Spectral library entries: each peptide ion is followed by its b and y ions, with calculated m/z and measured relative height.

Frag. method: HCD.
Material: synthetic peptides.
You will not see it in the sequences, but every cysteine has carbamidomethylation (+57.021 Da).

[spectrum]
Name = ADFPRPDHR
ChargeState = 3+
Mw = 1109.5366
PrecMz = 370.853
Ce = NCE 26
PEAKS
312.178 100% <y2>
462.744 58% <y7++>
389.209 54% <y6++>
520.257 35% <y8++>
175.119 19% <y1>
187.071 14% <b2>
524.258 6% <y4>
340.683 3% <y5++>

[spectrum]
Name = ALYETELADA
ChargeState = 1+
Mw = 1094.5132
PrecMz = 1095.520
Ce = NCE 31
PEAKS
348.192 100% <b3>
707.325 89% <b6>
477.234 74% <b4>
185.128 63% <b2>
578.282 56% <b5>
820.409 25% <b7>
205.082 20% <y2>
276.119 12% <y3>
619.293 10% <y6>
389.203 9% <y4>
518.246 7% <y5>

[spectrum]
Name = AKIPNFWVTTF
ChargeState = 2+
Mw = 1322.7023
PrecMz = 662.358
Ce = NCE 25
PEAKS
267.134 100% <y2>
956.535 77% <b8>
1057.583 68% <b9>
166.086 52% <y1>
200.139 47% <b2>
313.223 41% <b3>
368.182 34% <y3>
1011.493 31% <y8>
857.467 29% <b7>
1158.631 29% <b10>
671.388 25% <b6>
1124.578 20% <y9>
653.329 17% <y5>
529.295 11% <b9++>
478.771 8% <b8++>
579.819 7% <b10++>
429.237 6% <b7++>
467.250 6% <y4>
524.319 6% <b5>
410.276 4% <b4>
800.398 3% <y6>